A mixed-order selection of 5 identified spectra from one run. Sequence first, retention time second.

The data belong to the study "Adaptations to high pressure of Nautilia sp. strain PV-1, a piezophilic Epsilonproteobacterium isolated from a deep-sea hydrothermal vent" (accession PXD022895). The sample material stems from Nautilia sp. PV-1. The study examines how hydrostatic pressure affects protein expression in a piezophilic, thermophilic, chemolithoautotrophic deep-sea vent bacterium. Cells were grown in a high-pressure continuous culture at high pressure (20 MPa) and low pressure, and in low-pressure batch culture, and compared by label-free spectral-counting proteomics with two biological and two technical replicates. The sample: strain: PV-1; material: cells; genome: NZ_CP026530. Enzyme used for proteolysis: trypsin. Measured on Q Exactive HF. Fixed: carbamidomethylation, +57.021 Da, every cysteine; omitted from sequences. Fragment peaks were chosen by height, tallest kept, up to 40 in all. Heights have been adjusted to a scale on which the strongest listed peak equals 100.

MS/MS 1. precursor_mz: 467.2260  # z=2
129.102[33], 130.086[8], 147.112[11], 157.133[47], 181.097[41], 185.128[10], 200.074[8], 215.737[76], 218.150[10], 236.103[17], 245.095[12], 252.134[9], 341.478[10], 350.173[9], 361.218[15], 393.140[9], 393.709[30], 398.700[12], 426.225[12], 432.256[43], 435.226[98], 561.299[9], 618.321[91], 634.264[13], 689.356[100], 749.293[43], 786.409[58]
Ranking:
1. M[+15.9949]PAGEAVSR, high
Explained peaks: 361.218 y(3), 432.256 y(4), 561.299 y(5), 618.321 y(6), 689.356 y(7), 786.409 y(8), 393.709 y(8)^2, 245.095 b(2), 181.097 b(2)-CH4SO, 252.134 b(3)-CH4SO, 435.226 prec-CH4SO^2
Retention time: 25.1 min

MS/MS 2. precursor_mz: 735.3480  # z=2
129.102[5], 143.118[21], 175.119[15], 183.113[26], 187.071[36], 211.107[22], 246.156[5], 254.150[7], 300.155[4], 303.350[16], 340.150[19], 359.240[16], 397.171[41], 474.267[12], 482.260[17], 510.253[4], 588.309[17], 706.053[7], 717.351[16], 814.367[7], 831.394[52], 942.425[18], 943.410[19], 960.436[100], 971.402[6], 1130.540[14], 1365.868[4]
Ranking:
1. [-17.0265]-QVEGIENENDLAR, high
Explained peaks: 175.119 y(1), 246.156 y(2), 359.240 y(3), 474.267 y(4), 588.309 y(5), 717.351 y(6), 831.394 y(7), 960.436 y(8), 1130.540 y(10), 211.107 b(2), 340.150 b(3), 397.171 b(4), 510.253 b(5), 814.367 y(7)-NH3, 942.425 y(8)-H2O, 943.410 y(8)-NH3, 183.113 a(2), 482.260 a(5), 187.071 int(EG), 300.155 int(EGI)
Retention time: 86.8 min

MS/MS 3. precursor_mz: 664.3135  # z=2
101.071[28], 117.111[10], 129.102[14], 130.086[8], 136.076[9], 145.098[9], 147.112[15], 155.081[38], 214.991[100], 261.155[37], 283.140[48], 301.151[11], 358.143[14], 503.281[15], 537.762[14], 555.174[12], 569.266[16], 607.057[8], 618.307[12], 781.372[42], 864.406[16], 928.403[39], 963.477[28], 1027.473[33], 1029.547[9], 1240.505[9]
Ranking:
1. ATQVM[+15.9949]YDEINK, high
Explained peaks: 147.112 y(1), 261.155 y(2), 503.281 y(4), 618.307 y(5), 781.372 y(6), 928.403 y(7), 1027.473 y(8), 301.151 b(3), 129.102 y(1)-H2O, 130.086 y(1)-NH3, 864.406 y(7)-CH4SO, 963.477 y(8)-CH4SO, 569.266 y(9)-H2O^2, 155.081 b(2)-H2O, 283.140 b(3)-H2O, 145.098 a(2), 555.174 int(M[+15.9949]YDE), 101.071 Q immonium, 136.076 Y immonium
Retention time: 50.0 min

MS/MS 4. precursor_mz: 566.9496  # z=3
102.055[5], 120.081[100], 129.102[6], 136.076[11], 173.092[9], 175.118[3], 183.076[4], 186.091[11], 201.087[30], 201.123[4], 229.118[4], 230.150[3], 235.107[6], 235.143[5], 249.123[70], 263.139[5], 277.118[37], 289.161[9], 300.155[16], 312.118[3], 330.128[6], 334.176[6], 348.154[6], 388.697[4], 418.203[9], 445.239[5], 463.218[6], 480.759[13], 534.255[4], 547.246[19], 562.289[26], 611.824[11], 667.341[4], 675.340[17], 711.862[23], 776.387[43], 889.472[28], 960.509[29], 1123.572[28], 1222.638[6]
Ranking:
1. FEAEVYALTKEEGGR, high
Explained peaks: 175.118 y(1), 289.161 y(3), 418.203 y(4), 547.246 y(5), 675.340 y(6), 776.387 y(7), 388.697 y(7)^2, 889.472 y(8), 445.239 y(8)^2, 960.509 y(9), 480.759 y(9)^2, 1123.572 y(10), 562.289 y(10)^2, 1222.638 y(11), 611.824 y(11)^2, 711.862 y(13)^2, 277.118 b(2), 348.154 b(3), 667.341 y(12)-H2O^2, 249.123 a(2), 173.092 int(EA-CO), 183.076 int(EA-H2O), 201.087 int(EA), 201.123 int(EV-CO), 229.118 int(EV), 230.150 int(TK), 235.107 int(YA), 235.143 int(VY-CO), 263.139 int(VY), 300.155 int(AEV), 312.118 int(EAE-H2O), 330.128 int(EAE), 334.176 int(VYA), 463.218 int(AEVY), 102.055 E immonium, 120.081 F immonium, 136.076 Y immonium
Retention time: 91.0 min

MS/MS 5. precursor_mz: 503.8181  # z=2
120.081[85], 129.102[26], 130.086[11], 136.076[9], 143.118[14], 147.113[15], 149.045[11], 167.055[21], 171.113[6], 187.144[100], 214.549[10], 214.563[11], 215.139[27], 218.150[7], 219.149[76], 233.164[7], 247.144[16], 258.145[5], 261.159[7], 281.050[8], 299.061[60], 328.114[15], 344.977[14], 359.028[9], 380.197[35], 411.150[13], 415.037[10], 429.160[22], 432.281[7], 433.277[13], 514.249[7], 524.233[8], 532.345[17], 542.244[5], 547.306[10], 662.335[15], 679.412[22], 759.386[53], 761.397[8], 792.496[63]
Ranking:
1. TILFVGTKK, high
Explained peaks: 147.113 y(1), 433.277 y(4), 532.345 y(5), 679.412 y(6), 792.496 y(7), 215.139 b(2), 129.102 y(1)-H2O, 130.086 y(1)-NH3, 187.144 a(2), 233.164 int(LF-CO), 258.145 int(VGT), 261.159 int(LF), 120.081 F immonium
Likely interfering peptide: VFPDDTIAK, charge 2, m/z 503.27; its peaks: 218.150 y(2), 247.144 b(2), 432.281 y(4), 547.306 y(5), 662.335 y(6), 759.386 y(7)
Retention time: 67.0 min